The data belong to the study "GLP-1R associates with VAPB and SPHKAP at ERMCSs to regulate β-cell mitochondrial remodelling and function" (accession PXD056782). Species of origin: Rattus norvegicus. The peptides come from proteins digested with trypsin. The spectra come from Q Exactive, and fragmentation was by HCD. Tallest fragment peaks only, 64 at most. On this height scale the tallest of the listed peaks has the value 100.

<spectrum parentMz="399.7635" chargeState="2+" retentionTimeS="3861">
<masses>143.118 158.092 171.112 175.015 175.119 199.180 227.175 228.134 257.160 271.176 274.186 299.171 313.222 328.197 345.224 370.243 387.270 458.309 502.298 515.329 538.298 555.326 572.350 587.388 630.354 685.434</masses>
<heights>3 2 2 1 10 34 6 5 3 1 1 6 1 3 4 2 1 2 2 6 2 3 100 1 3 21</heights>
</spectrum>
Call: LLGGLAVR
Conf.: 0.90
Alternative assignments: none
Molecular formula: C36H67N11O9
Intensity explained: 94%
Cleavages seen: 7 of 7
Neutral mass: 797.512 Da
Order not fixed by the main ion series: none
Interpreted peaks: 143.118 is int LG-CO, 158.092 is y(1)-NH3+, 171.112 is int LG, 175.119 is y(1)+, 199.180 is a(2)+, 227.175 is b(2)+, 228.134 is int LGG, 257.160 is y(2)-NH3+, 274.186 is y(2)+, 299.171 is int GGLA, 328.197 is y(3)-NH3+, 345.224 is y(3)+, 458.309 is y(4)+, 515.329 is y(5)+, 555.326 is y(6)-NH3+, 572.350 is y(6)+, 685.434 is y(7)+